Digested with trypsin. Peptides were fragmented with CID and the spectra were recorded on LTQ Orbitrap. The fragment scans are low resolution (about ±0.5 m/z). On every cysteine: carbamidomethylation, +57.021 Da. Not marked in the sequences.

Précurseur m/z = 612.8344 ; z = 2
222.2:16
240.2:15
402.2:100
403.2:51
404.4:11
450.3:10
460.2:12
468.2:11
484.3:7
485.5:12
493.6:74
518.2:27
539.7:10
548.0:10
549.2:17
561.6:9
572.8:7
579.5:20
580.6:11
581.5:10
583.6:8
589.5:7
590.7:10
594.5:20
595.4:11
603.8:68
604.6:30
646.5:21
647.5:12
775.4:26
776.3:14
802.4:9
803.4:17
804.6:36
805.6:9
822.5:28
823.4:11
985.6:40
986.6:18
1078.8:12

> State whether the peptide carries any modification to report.
Reportable modification: yes; cyclisation to pyroglutamate on the N-terminus.

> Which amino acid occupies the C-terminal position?
K, that is, lysine.

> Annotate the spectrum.
- y5, 518.2
- y6, 646.5
- y7, 775.4
- y9, 985.6
- y9(2+), 493.6
- b2, 240.2
- b4, 450.3
- b5, 579.5
- b7, 822.5
- b10, 1078.8
- y9-H2O(2+), 484.3
- b2-H2O, 222.2
- b7-H2O, 804.6
- prec-H2O(2+), 603.8
- y7 13C, 776.3
- b7-H2O 13C, 805.6
- b7 13C, 823.4
- y9 13C, 986.6

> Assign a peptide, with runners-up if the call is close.
[Gln->pyro-Glu]-QKPLEKDAGQK
Reliability: 0.99
Not ruled out: none in contention